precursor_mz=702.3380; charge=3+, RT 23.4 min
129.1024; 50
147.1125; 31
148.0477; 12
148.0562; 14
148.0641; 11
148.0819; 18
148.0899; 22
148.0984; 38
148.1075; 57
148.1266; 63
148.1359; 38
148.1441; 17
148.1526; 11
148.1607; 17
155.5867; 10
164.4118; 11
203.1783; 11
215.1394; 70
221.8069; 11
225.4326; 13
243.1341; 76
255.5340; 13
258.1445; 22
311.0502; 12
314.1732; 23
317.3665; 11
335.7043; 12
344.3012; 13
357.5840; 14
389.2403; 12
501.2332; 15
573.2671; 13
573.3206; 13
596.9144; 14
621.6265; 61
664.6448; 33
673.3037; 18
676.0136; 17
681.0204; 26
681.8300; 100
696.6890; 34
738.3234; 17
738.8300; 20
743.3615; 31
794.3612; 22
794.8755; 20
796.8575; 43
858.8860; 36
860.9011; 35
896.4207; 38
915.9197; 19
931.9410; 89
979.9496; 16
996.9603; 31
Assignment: LEAAKDDYRVHC(+57.02)EELEK
Match confidence: 0.99
Other candidates: -
Modifications: carbamidomethylation on C12
Formula: C89H141N25O32S
Monoisotopic mass: 2103.9895 Da
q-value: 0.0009
Protein match: Protein Hook homolog 1 (HOOK1, Q9UJC3)
Position in protein: 264-280
Peaks accounted for: 129.1024 y1-H2O | 147.1125 y1 | 215.1394 a2 | 243.1341 b2 | 258.1445 y2-H2O | 314.1732 b3 | 389.2403 y3 | 621.6265 y15+++ | 664.6448 y16+++ | 681.8300 y10++ | 743.3615 b7 | 794.3612 b13++ | 796.8575 y12++ | 858.8860 b14++ | 860.9011 y13++ | 896.4207 y14++ | 931.9410 y15++ | 979.9496 b16++

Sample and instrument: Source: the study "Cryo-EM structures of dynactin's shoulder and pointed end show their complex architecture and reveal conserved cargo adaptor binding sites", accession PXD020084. The sample originates from Homo sapiens. The proteins underwent trypsin digestion. The experiment used Orbitrap Fusion Lumos as its mass spectrometer.